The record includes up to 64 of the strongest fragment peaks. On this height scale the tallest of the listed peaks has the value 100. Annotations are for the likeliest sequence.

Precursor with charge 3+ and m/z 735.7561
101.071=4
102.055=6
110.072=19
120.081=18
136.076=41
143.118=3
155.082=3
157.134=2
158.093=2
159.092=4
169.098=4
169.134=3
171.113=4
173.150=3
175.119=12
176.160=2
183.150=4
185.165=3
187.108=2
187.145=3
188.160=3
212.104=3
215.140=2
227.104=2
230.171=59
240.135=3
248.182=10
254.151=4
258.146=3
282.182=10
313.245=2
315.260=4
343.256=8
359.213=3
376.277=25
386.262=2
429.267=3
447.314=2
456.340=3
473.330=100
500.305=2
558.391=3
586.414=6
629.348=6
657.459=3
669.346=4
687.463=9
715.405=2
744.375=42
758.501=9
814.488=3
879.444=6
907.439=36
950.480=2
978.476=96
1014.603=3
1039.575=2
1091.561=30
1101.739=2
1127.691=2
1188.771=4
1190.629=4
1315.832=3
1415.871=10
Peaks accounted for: 376.28 y1, 473.33 y2, 586.41 y3, 687.46 y4, 758.50 y5, 429.27 b2, 500.31 b3, 629.35 b4, 744.38 b5, 907.44 b6, 978.48 b7, 1091.56 b8, 1190.63 b9, 879.44 a6, 950.48 a7, 143.12 internal-AV-CO, 169.10 internal-VS-H2O, 171.11 internal-AV, 187.11 internal-VS, 187.15 internal-TL-CO, 215.14 internal-TL, 240.14 internal-VSA-H2O, 258.15 internal-VSA, 101.07 imm. Q, 102.06 imm. E, 136.08 imm. Y, 230.17 tag ion
Proposed peptides:
#1 [TMT6plex]-AQAEDYALVSAVATLPK[TMT6plex] (very high, 99%)
Theoretical neutral mass: 2204.2458 Da; Precursor mass error: +0.3 ppm; Protein match: Methionine--tRNA ligase, mitochondrial (MARS2, Q96GW9); Location: 442-458; Observed mass: 2204.246 Da; Order taken from the database: A1-Q2, S10-V12

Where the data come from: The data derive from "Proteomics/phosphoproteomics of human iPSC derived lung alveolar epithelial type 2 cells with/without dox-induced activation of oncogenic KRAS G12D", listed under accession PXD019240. Organism: Homo sapiens. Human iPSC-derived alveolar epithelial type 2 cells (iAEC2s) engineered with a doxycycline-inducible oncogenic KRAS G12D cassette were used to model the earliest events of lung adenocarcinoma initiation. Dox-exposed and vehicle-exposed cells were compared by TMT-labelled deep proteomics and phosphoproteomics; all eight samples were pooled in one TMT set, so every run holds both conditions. Experimental condition: strain: iPSC line with NKX2-1 GFP and SFTPC tdTomato reporters; material: iPSC-derived alveolar epithelial type 2 cells; genotype: doxycycline-inducible KRAS G12D in AAVS1; extract: whole proteome; tmt mix: doxycycline vs vehicle. Cleaved with trypsin. Analysis was carried out on Q Exactive HF-X. Fragment peaks have been charge-reduced to 1+ wherever their charge could be determined.